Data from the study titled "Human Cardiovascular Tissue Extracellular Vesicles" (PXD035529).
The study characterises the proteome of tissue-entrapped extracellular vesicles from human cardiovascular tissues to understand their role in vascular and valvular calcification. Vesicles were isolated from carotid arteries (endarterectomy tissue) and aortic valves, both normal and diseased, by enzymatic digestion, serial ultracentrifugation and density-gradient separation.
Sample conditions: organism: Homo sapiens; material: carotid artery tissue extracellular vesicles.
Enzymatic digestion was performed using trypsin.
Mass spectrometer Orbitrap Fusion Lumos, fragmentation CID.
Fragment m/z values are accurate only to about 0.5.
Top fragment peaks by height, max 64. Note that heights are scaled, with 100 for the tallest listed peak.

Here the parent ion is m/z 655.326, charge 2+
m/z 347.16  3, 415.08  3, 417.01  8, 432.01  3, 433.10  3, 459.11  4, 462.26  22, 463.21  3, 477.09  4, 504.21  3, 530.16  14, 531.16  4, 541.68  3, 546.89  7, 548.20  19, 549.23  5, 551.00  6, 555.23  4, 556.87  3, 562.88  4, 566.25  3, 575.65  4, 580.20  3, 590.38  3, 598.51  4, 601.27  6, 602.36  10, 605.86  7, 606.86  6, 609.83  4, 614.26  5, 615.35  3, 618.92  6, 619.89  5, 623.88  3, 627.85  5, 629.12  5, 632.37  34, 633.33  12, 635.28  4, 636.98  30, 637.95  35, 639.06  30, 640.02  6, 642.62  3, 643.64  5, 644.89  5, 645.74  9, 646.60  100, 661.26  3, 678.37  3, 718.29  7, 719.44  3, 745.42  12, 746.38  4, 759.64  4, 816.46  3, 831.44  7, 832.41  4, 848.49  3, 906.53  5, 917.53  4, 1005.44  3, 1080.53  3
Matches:
- QTM[+31.9898]TALGIDTAR 0.90
Elemental formula: C52H92N16O21S
Explained intensity: 48%
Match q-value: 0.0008
From protein: Integrin alpha-1 (ITGA1, P56199)
Position in protein: 247-258
Protein's organism: Homo sapiens
Stretches of unproven order: Q1-T2, G7-I8, T10-R12
Matched peaks: {"y3": 347.16, "y4": 462.26, "y6": 632.37, "y7": 745.42, "y8": 816.46, "y9": 917.53, "y10": 1080.53, "b6": 678.37, "b8": 848.49, "y6-H2O": 614.26, "b4-NH3": 477.09, "b5-NH3": 548.20, "b6-NH3": 661.26, "b7-NH3": 718.29, "b8-NH3": 831.44, "precursor-H2O++": 646.60, "y4 M+1": 463.21, "b5-NH3 M+1": 549.23, "y6 M+1": 633.33, "b7-NH3 M+1": 719.44, "y7 M+1": 746.38, "b8-NH3 M+1": 832.41}